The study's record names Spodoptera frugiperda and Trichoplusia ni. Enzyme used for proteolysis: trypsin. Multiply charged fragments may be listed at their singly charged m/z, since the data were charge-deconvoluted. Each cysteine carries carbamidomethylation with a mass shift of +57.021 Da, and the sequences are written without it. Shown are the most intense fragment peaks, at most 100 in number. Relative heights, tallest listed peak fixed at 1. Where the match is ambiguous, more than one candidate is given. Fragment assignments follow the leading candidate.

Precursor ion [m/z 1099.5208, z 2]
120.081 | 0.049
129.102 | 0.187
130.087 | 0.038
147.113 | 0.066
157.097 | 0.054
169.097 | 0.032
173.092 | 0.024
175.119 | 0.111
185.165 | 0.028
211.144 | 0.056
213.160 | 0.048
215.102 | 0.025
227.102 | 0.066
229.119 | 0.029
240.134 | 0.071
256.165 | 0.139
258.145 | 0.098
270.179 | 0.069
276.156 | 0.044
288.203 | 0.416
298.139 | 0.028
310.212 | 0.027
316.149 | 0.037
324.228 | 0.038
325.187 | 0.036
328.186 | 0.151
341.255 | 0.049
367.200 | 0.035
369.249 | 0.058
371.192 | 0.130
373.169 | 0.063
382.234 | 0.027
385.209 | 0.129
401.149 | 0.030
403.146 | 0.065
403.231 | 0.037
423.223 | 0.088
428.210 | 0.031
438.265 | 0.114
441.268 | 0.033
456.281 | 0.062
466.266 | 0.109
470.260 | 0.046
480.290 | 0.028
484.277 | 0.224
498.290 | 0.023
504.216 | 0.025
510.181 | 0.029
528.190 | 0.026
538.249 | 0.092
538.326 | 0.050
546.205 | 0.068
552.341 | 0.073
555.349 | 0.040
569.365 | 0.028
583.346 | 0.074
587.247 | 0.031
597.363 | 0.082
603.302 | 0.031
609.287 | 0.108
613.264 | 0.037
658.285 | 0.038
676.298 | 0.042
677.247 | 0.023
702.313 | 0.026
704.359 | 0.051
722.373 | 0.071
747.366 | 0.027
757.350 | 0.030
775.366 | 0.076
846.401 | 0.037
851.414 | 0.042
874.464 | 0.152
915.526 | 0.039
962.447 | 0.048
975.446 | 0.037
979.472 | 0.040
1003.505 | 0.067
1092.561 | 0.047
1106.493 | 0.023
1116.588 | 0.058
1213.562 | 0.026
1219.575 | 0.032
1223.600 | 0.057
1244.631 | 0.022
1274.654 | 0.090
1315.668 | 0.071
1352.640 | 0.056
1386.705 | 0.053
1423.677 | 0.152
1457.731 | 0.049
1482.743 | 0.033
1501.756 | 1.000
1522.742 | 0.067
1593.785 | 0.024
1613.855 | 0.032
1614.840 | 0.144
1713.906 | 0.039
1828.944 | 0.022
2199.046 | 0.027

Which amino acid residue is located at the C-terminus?
Lysine, symbol K.

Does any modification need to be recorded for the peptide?
None.

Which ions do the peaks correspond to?
m/z 147.113: y1+ +K
m/z 276.156: y2+ +E
m/z 423.223: y3+ +F
m/z 538.249: y4+ +D
m/z 609.287: y5+ +A
m/z 722.373: y6+ +L
m/z 851.414: y7+ +E
m/z 979.472: y8+ +Q
m/z 1092.561: y9+ +I
m/z 1223.600: y10+ +M
m/z 1352.640: y11+ +E
m/z 1423.677: y12+ +A
m/z 1522.742: y13+ +V
m/z 1593.785: y14+ +A
m/z 258.145: b2+ +KE
m/z 373.169: b3+ +D
m/z 504.216: b4+ +M
m/z 676.298: b6+ +TA
m/z 775.366: b7+ +V
m/z 846.401: b8+ +A
m/z 975.446: b9+ +E
m/z 1106.493: b10+ +M
m/z 1219.575: b11+ +I
m/z 129.102: y1-H2O+
m/z 130.087: y1-NH3+
m/z 704.359: y6-H2O+
m/z 962.447: y8-NH3+
m/z 603.302: y10-H2O++
m/z 240.134: b2-H2O+
m/z 587.247: b5-H2O+
m/z 658.285: b6-H2O+
m/z 757.350: b7-H2O+
m/z 747.366: a7+
m/z 371.192: internal IQE
m/z 484.277: internal IQEL
m/z 120.081: immonium F

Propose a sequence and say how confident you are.
KEDMTAVAEMIQELADFEK - 99%

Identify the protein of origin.
SFRICE_002781 (LOC118262911, A0A2H1WBC0, Spodoptera frugiperda), residues 17 to 35.

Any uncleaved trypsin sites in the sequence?
Missed cleavage count: 1; located after K1.

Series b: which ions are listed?
b2, b3, b4, b6, b7, b8, b9, b10 and b11.

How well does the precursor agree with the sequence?
Expected m/z 1099.5214; deviation -0.6 ppm.